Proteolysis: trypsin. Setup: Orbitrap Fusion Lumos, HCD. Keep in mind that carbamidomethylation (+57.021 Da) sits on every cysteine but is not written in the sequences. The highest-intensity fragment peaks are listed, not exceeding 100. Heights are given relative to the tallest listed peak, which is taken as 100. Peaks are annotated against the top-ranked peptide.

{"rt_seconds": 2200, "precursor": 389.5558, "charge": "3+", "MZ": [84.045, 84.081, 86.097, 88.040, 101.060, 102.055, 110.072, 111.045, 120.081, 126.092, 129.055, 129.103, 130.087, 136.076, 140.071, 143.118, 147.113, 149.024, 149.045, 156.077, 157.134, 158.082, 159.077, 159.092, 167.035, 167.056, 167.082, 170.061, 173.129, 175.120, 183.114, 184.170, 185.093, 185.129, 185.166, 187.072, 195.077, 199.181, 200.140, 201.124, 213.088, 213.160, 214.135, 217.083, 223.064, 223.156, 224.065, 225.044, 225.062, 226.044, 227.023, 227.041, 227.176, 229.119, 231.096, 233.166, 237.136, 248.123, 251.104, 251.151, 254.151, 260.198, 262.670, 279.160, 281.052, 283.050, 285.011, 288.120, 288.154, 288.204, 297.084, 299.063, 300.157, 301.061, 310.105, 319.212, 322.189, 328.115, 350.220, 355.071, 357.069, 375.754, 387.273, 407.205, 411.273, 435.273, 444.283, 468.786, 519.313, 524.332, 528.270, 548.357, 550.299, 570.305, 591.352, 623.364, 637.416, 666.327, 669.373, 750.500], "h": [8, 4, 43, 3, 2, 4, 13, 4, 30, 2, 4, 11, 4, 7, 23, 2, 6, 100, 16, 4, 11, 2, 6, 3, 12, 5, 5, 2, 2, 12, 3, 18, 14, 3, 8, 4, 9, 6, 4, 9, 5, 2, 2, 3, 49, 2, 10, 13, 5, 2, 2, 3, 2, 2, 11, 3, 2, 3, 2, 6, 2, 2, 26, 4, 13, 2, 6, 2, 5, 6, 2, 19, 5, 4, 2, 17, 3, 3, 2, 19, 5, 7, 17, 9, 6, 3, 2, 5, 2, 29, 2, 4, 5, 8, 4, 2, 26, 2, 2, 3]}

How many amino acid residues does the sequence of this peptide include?
The peptide is 10 residues long.

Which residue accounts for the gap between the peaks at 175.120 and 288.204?
The spacing comes out at 113.084. That corresponds to leucine or isoleucine (L/I), residue mass 113.084.

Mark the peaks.
84.045 -> Imm-E-H2O, 86.097 -> Imm-L/I, 88.040 -> Imm-D, 102.055 -> a1+, 110.072 -> Imm-H, 175.120 -> y1+, 213.088 -> b2-H2O+, 231.096 -> b2+, 262.670 -> y4++, 288.120 -> int TDA, 288.204 -> y2+, 300.157 -> int DAI, 319.212 -> y5++, 328.115 -> b3-H2O+, 350.220 -> int LHV, 375.754 -> y6++, 387.273 -> y3+, 411.273 -> y7++, 435.273 -> int AILH, 468.786 -> y8++, 519.313 -> y9++, 524.332 -> y4+, 637.416 -> y5+, 750.500 -> y6+

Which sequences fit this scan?
ETDAILHVLR
Match probability: 0.98

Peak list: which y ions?
y1, y2, y3, y4, y5, y6, y7, y8 and y9.

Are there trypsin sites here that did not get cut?
The peptide contains none.

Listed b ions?
b2.

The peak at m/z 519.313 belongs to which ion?
The peak at m/z 519.313 is y9++: the last 9 residues (TDAILHVLR), charge 2+.